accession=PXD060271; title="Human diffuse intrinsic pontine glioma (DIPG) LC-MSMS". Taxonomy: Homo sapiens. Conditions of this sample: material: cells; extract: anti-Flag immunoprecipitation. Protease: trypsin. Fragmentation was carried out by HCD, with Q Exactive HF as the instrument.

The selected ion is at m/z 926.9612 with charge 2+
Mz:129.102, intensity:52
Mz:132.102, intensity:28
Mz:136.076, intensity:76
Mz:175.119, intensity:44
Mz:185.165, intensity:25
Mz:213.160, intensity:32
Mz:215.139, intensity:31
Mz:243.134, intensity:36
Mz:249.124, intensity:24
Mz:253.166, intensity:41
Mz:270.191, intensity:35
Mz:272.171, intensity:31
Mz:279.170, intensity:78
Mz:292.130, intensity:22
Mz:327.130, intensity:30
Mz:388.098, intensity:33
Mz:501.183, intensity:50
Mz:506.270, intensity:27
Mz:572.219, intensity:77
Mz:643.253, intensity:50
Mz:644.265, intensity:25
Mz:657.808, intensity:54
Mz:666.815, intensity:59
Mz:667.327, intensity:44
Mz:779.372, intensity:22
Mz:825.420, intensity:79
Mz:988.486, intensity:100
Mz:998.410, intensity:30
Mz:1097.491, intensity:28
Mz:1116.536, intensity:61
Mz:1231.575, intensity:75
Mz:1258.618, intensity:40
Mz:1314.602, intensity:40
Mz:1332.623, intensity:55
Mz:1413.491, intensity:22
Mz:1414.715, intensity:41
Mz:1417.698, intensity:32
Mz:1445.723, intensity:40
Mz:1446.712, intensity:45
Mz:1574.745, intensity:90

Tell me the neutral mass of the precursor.
(m/z − 1.00728) × 2 = 1851.908 Da.

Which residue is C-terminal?
Leucine or isoleucine, written L/I.

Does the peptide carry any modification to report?
Nope.

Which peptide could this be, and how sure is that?
#1 LRPDANSAYQDTLEFL (secure, 99%)

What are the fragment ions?
132.10 is y(1), 279.17 is y(2), 270.19 is b(2), 825.42 is b(8), 988.49 is b(9), 1116.54 is b(10), 1231.58 is b(11), 1332.62 is b(12), 666.82 is b(12)++, 1445.72 is b(13), 1574.75 is b(14), 253.17 is b(2)-NH3, 1314.60 is b(12)-H2O, 657.81 is b(12)-H2O++, 779.37 is b(14)-NH3++, 215.14 is int TL, 243.13 is int LE, 292.13 is int YQ, 136.08 is immonium Y

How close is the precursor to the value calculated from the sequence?
The theoretical value, m/z 926.9574, yields a relative error of +4.1 ppm.

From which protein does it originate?
FERM, ARHGEF and pleckstrin domain-containing protein 1 (FARP1, Q9Y4F1), residues 280 to 295.

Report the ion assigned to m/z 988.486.
You are looking at b(9) at m/z 988.486, which corresponds to the first 9 residues (LRPDANSAY), charge 1+.